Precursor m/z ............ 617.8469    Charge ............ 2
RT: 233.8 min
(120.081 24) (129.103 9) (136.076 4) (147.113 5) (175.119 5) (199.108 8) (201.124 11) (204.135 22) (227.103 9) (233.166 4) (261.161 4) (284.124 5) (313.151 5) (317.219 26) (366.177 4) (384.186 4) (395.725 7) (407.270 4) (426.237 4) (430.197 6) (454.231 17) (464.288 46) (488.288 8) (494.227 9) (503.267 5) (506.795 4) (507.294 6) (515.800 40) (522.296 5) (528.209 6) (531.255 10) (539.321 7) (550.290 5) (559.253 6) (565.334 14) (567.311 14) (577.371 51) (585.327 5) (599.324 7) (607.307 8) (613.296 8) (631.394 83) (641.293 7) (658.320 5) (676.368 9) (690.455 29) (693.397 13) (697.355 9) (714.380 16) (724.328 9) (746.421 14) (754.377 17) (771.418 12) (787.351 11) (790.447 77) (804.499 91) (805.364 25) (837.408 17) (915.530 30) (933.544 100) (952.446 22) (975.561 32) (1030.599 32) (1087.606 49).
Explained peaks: 120.081 (immonium F), 129.103 (y1-H2O), 147.113 (y1), 199.108 (int PE-CO), 204.135 (y2), 227.103 (int PE), 233.166 (int LF-CO), 261.161 (int LF), 284.124 (int GPE), 317.219 (y3), 454.231 (int PENL), 464.288 (y4), 488.288 (int NLLF), 506.795 (y9-H2O++), 515.800 (y9++), 528.209 (b5-NH3), 567.311 (int PENLL), 577.371 (y5), 641.293 (b6-NH3), 658.320 (b6), 690.455 (y6), 714.380 (int PENLLF), 754.377 (b7-NH3), 804.499 (y7), 915.530 (y8-H2O), 933.544 (y8), 1030.599 (y9), 1087.606 (y10)
Best candidate: FGPENLLFLGK
Confidence: firm, 99%
Mods: none; Intensity explained: 59%; Cleavages seen: 10 of 10; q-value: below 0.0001; Protein: Cytoadherence-linked asexual protein (BN1205_013470, B6KQU6); Position in protein: 988-998; Protein's organism: Toxoplasma gondii; Observed mass: 1233.679 Da; Residues whose order the peaks leave open: none

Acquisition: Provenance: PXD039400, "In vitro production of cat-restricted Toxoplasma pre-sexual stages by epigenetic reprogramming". The study covers Homo sapiens and Toxoplasma gondii RH. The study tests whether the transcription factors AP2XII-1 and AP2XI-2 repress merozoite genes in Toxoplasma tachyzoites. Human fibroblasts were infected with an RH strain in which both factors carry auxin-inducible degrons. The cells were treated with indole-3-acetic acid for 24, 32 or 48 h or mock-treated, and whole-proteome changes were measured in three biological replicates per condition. The digesting enzyme was trypsin. Run on Q Exactive HF.